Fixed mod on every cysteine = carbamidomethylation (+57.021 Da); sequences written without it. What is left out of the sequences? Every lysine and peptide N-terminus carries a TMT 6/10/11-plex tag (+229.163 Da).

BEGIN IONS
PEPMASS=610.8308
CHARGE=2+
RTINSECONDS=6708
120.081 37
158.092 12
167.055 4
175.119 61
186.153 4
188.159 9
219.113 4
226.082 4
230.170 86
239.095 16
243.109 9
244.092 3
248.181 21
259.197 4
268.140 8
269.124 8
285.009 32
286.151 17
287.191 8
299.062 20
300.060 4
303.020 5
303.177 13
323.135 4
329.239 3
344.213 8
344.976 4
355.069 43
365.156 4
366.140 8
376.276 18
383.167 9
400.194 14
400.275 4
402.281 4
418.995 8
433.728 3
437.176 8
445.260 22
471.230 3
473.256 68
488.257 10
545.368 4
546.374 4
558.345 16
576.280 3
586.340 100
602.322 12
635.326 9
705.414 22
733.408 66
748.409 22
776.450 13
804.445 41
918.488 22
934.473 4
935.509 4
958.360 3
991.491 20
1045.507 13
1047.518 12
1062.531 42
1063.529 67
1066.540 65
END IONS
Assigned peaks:
imm(F) 120.08
y1-NH3 158.09
y1 175.12
int FA 219.11
intact tag 230.17
int NQ 243.11
a1 259.20
y2-NH3 286.15
b1 287.19
y2 303.18
b2 344.21
y3-NH3 400.19
a3 445.26
y4-NH3 471.23
b3 473.26
y4 488.26
a4 558.35
b4 586.34
p-NH3(2+) 602.32
y5 635.33
a5 705.41
b5 733.41
y6 748.41
a6 776.45
b6 804.45
b7 918.49
y8 934.47
Hits: {"GGELFANQR": "99%"}
Mods: only the fixed ones; Chemical formula: C50[13C]4H86N15[15N]O16; Calculated monoisotopic mass: 1219.6512 Da; Precursor error: -3.4 ppm; Explained intensity: 59%; Bond coverage: 8 of 8; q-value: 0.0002; Protein match: E3 ubiquitin-protein ligase Hakai (CBLL1, Q75N03); Protein positions: 75-83; Residues whose order the peaks leave open: none

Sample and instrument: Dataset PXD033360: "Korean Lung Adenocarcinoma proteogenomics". Sample from Homo sapiens. Recorded for this sample: material: lung tissue; clinical group: never-smoker lung adenocarcinoma without EGFR or ALK alteration; extract: tryptic peptides, high-pH reversed-phase fraction, global proteome; fraction: 16. Digested with trypsin. Fragmentation was carried out by HCD, with Q Exactive as the instrument.